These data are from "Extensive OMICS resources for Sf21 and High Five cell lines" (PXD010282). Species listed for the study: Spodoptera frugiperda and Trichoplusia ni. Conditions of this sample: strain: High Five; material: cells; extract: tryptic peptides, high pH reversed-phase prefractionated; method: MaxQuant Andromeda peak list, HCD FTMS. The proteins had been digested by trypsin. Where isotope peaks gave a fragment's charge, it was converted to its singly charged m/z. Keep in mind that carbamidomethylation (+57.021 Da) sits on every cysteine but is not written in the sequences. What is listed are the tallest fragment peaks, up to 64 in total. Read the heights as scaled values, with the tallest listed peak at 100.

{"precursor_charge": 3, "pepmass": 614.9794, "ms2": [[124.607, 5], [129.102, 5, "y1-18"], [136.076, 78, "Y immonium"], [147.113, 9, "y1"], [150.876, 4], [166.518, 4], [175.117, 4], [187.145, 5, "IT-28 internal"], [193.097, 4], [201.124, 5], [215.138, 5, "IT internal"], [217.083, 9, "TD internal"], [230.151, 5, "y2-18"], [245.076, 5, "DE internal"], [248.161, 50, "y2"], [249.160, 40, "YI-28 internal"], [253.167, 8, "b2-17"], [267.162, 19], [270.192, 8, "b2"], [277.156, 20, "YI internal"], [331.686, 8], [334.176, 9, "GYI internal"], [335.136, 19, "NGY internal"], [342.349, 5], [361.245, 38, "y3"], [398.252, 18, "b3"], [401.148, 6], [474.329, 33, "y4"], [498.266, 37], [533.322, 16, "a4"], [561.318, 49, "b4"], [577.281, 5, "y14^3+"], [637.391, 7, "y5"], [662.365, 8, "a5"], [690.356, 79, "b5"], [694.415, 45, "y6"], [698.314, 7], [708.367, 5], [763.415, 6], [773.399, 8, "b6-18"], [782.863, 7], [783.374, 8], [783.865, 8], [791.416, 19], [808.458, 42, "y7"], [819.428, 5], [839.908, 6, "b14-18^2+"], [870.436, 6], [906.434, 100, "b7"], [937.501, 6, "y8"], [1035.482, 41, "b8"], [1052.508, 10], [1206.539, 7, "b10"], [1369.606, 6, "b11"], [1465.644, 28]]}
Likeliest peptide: IRQYETDENGYIITK
Probability: 0.99
Elemental formula: C81H127N21O28; Monoisotopic mass: 1841.9159 Da; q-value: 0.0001; Order taken from the database: T6-D7